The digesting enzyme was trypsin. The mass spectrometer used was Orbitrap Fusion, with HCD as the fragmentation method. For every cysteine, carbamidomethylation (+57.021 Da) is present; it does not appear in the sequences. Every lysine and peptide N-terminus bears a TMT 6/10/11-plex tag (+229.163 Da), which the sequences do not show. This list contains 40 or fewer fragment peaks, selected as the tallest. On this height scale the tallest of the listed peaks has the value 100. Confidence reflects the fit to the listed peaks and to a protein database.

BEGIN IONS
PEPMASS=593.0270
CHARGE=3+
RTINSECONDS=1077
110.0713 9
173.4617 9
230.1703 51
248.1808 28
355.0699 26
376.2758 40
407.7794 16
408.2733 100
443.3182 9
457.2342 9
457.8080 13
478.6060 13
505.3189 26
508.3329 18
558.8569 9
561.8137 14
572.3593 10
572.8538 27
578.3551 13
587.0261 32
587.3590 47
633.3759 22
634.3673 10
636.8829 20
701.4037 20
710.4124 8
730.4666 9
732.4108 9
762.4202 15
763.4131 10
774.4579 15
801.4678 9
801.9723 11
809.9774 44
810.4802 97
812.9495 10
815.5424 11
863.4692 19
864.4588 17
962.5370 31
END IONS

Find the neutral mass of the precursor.
Evaluating 3 × (m/z − 1.00728) gives 1776.059 Da.

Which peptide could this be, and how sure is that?
  KLN[Deamidated]VTEQEK (confidence 98%)

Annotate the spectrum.
| m/z | ion |
|---|---|
| 376.28 | y_1 |
| 505.32 | y_2 |
| 633.38 | y_3 |
| 762.42 | y_4 |
| 863.47 | y_5 |
| 962.54 | y_6 |
| 815.54 | b_3 |
| 408.27 | b_3^2 |
| 457.81 | b_4^2 |
| 508.33 | b_5^2 |
| 572.85 | b_6^2 |
| 636.88 | b_7^2 |
| 701.40 | b_8^2 |
| 587.03 | precursor-H2O^3 |
| 230.17 | intact tag |
| 587.36 | precursor-H2O^3 13C |

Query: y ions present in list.
y1, y2, y3, y4, y5 and y6.